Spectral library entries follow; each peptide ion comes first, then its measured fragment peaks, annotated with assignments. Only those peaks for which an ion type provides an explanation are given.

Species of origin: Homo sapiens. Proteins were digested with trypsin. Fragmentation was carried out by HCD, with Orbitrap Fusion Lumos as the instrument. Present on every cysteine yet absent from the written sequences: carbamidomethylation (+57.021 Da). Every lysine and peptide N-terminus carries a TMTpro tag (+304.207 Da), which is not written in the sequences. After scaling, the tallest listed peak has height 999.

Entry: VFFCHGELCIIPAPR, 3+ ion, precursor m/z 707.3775
110.071  645 = imm. H; 120.081  251 = imm. F; 175.119  60 = y1; 195.088  63 = internal HG;
255.145  283 = y2-NH3; 272.172  74 = y2; 274.122  47 = internal LC; 305.215  51 = whole tag;
324.131  49 = internal HGE; 376.288  67 = a1; 404.283  302 = b1; 423.235  99 = y4-NH3;
440.262  604 = y4; 484.261  91 = internal CIIP; 498.259  144 = b5 2+; 526.770  397 = b6 2+;
551.352  333 = b2; 553.346  258 = y5; 591.291  699 = b7 2+; 631.838  127 = y11 2+;
647.833  247 = b8 2+; 666.430  208 = y6; 670.426  88 = a3; 698.420  385 = b3;
701.375  53 = precursor-H2O 3+; 727.848  245 = b9 2+; 784.391  73 = b10 2+; 826.460  517 = y7;
830.456  175 = a4; 858.451  596 = b4; 858.924  90 = y14 2+; 939.544  518 = y8;
1068.586  274 = y9; 1125.607  999 = y10; 1262.666  270 = y11; 1422.696  111 = y12;
1569.763  79 = y13; 1716.830  69 = y14
Posterior probability: 99%